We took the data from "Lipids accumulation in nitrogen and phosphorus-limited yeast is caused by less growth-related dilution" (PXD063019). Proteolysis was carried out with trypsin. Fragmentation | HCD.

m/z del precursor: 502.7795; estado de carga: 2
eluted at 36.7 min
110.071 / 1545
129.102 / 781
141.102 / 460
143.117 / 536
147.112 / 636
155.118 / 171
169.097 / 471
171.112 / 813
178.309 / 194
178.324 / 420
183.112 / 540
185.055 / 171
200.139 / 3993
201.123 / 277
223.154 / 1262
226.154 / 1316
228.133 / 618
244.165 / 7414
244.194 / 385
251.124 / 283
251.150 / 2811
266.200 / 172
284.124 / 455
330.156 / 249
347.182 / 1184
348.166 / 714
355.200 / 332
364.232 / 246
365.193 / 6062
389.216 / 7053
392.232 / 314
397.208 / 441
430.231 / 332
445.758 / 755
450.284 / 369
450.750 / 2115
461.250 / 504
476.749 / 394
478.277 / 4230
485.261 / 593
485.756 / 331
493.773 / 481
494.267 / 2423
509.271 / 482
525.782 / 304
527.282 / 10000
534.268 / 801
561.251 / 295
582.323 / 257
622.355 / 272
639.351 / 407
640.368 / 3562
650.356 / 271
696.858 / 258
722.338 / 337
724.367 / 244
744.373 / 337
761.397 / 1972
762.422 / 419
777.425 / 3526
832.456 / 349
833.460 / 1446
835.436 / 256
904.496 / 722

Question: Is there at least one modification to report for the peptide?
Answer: No modifications to list.

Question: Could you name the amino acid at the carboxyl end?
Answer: Lysine (K)

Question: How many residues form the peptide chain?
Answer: The peptide has 9 residues.

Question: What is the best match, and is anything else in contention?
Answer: NLHIPGEPK
Probability: 99%

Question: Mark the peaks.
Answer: y5 527.282, y2 244.165, y7^2 389.216, b3 365.193, b4 478.277, a2 200.139, y6 640.368, y7 777.425, internal LH 251.150, prec-NH3^2 494.267, b7 761.397, immonium H 110.071, y2-H2O 226.154, internal LH-CO 223.154, b3-H2O 347.182, y1-H2O 129.102, y8^2 445.758, b3-NH3 348.166, y1 147.112, b2 228.133, b4-NH3 461.250, y5-H2O 509.271, prec-H2O^2 493.773, internal PGE 284.124, internal IPGE 397.208, a4 450.284, b7-NH3 744.373, y3-H2O 355.200, y4 430.231, y6-H2O 622.355, internal LHI 364.232

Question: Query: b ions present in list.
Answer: b2, b3, b4 and b7.